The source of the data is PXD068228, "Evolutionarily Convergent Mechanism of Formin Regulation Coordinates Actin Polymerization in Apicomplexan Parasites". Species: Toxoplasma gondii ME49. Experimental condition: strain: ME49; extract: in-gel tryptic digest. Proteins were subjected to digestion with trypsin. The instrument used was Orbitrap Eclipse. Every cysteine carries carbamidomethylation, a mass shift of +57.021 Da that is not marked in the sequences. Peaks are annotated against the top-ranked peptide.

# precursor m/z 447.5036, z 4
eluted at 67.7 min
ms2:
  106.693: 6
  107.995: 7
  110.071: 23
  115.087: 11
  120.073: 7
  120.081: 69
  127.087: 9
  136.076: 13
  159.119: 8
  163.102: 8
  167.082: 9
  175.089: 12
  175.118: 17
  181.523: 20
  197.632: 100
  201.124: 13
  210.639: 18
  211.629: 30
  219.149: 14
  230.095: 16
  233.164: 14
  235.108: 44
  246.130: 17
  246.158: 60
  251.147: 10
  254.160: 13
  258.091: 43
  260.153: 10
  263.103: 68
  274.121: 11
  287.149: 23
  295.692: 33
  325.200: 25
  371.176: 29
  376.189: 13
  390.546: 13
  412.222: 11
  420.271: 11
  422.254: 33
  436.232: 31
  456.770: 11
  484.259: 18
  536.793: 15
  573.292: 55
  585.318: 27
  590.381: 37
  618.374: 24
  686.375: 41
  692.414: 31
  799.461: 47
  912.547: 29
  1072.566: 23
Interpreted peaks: imm H = 110.071 | imm F = 120.081 | b3++ = 163.102 | y1 = 175.118 | b4++ = 211.629 | int. PC-CO = 230.095 | int. CL-CO = 246.130 | b5-H2O++ = 251.147 | int. PR = 254.160 | int. PC = 258.091 | b5++ = 260.153 | int. CL = 274.121 | y5++ = 287.149 | b3 = 325.200 | int. PCL = 371.176 | y10+++ = 390.546 | b4 = 422.254 | y4 = 436.232 | y8++ = 456.770 | int. PCLL = 484.259 | y9++ = 536.793 | y5 = 573.292 | y10++ = 585.318 | a6 = 590.381 | b6 = 618.374 | y6 = 686.375 | y7 = 799.461 | y8 = 912.547 | y9 = 1072.566
Shortlist:
1) APRPPVPCLLIHGGFR, probability 99%
Modifications: only the fixed ones; Molecular formula: C82H131N25O18S; Matched intensity: 58%; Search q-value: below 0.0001; Protein match: Corepressor complex CRC230 (CRC230, S8EVD3); Location: 990-1005; Organism: Toxoplasma gondii; Order not shown by the fragments: A1-R3, G13-F15